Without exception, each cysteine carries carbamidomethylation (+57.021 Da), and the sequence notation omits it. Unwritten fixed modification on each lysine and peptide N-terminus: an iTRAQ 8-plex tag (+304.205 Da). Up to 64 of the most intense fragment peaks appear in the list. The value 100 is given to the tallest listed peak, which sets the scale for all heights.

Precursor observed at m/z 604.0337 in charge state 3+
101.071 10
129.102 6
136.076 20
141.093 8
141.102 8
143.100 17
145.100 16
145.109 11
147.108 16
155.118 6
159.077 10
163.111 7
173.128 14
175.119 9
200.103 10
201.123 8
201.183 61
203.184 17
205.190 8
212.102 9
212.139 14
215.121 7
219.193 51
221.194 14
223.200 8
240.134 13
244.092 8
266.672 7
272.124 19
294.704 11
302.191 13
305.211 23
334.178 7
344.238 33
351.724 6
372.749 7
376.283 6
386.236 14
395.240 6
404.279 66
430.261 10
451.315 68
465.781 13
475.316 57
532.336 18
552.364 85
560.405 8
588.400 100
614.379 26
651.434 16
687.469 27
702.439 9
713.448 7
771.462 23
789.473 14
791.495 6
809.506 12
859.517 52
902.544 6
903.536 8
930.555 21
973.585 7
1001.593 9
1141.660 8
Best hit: VALVGDAAGTVTK (prob. 99%)
Chemical formula: C66[13C]14H140N20[15N]2O24; Calculated monoisotopic mass: 1809.0821 Da; Explained intensity: 51%; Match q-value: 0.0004; Source protein: Geranylgeranyl reductase (chlP, B0JWT7); Residues: 273-285; Species: Microcystis aeruginosa; Precursor neutral mass: 1809.079 Da; Stretches of unproven order: G5-D6, G9-T10
Ions assigned: 159.077 int GT, 173.128 int TV-CO, 200.103 int AAG, 201.123 int TV, 244.092 int GDA, 272.124 int VGD, 305.211 tag ion, 376.283 a1, 404.279 b1, 451.315 y1, 475.316 b2, 552.364 y2, 560.405 a3, 588.400 b3, 651.434 y3, 687.469 b4, 791.495 y5-H2O, 809.506 y5, 859.517 b6, 930.555 b7, 1001.593 b8

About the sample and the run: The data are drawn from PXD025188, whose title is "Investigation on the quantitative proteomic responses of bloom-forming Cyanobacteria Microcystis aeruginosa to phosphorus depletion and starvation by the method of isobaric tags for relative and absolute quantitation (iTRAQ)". Source organism: Microcystis aeruginosa. The sample: strain: FACHB-905; material: cells; medium: BG-11 with varied phosphorus; time: 7 days; mixed conditions: phosphorus 5.4 mg/L (2 replicates), 0.054 mg/L (3 replicates), 0 mg/L (3 replicates); fraction: SCX fraction 5. The sample was digested using trypsin. Spectra were recorded on Q Exactive HF using HCD fragmentation.